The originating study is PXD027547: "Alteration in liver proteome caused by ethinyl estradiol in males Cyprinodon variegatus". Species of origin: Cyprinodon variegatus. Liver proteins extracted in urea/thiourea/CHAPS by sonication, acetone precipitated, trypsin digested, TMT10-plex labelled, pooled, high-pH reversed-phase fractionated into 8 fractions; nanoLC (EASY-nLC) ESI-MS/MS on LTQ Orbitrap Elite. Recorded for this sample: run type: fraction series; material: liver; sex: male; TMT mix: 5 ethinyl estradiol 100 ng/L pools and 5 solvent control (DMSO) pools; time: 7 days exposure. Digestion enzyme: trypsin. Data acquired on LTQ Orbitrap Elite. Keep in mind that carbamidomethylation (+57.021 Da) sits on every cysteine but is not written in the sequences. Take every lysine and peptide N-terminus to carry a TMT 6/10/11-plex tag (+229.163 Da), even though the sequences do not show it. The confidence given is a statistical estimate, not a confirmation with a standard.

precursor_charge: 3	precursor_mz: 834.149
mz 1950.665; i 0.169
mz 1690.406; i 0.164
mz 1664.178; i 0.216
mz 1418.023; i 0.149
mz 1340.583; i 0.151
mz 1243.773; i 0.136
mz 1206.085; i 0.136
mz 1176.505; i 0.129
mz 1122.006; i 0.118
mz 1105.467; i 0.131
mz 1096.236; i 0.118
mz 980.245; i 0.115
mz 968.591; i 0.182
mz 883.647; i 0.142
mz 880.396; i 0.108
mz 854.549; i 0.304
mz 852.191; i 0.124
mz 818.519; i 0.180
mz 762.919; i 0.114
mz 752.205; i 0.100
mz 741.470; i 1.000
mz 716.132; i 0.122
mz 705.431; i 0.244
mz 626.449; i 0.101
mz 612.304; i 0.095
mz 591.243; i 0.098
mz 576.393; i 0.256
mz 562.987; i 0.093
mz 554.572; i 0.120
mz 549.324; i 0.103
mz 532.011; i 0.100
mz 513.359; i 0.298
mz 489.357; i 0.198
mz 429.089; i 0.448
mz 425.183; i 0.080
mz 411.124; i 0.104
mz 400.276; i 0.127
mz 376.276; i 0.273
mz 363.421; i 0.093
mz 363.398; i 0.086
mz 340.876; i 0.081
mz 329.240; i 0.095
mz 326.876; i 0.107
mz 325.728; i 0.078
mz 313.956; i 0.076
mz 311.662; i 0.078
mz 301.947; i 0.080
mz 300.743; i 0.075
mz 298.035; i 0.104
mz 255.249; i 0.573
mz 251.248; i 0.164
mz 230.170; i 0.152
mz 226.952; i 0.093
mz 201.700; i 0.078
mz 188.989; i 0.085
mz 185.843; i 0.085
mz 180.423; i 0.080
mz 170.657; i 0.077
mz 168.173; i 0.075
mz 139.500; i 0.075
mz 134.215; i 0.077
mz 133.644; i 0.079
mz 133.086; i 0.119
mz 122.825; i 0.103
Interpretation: VALLDINETAGENLLESLK, very high, 99%
PTMs: only the fixed ones
Elemental formula: C105[13C]8H192N24[15N]2O36
Calculated mass: 2499.4202 Da
Intensity explained: 35%
Cleavages seen: 12 of 18
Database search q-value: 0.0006
Taxon: Cyprinodon variegatus
Observed mass: 2499.425 Da
Order not shown by the fragments: E8-L14
Fragment ions: cleaved tag (230.170), b1 (329.240), y1 (376.276), b2 (400.276), y2 (489.357), b3 (513.359), y3 (576.393), b4 (626.449), y4 (705.431), b5 (741.470), y5 (818.519), b6 (854.549), b7 (968.591)